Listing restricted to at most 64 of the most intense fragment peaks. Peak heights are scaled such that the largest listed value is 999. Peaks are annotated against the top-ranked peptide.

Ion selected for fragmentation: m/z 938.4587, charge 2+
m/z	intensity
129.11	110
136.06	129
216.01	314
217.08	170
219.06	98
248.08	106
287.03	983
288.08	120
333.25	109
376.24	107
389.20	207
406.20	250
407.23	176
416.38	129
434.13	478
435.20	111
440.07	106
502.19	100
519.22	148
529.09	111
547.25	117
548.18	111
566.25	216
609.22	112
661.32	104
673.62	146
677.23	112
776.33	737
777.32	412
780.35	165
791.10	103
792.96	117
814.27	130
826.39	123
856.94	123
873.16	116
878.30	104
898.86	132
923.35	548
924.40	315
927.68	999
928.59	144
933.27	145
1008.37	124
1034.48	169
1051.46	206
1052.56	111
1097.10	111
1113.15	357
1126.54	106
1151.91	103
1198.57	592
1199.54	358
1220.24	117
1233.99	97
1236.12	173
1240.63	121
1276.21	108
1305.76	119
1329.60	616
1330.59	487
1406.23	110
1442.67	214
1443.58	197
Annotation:
- 248.08: y2
- 376.24: y4
- 566.25: y6
- 776.33: y8
- 923.35: y9
- 1051.46: y10
- 1198.57: y11
- 1329.60: y12
- 1442.67: y13
- 216.01: b2
- 287.03: b3
- 434.13: b4
- 547.25: b5
- 129.11: y1-H2O
- 1034.48: y10-NH3
- 406.20: a4
- 519.22: a5
- 661.32: y7-H2O or b6-NH3
- 435.20: b4 13C
- 777.32: y8 13C
- 924.40: y9 13C
- 1052.56: y10 13C
- 1199.54: y11 13C
- 1330.59: y12 13C
- 1443.58: y13 13C
Best hit: TNAFIMFQFPLSCGATK (prob. 0.99)
PTMs: none | Calculated mass: 1874.9059 Da | Precursor mass error: -1.6 ppm | Bonds covered: 11 of 16 | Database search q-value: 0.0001

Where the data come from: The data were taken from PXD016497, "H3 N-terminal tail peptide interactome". The sample analysed here came from Xenopus laevis. Sample conditions: material: egg extract; extract: biotinylated H3.3 N-terminal tail peptide pull-down, streptavidin beads. The digestion used trypsin. Instrument: Orbitrap Fusion; fragmentation: HCD. Fragment tolerance: 0.5 m/z.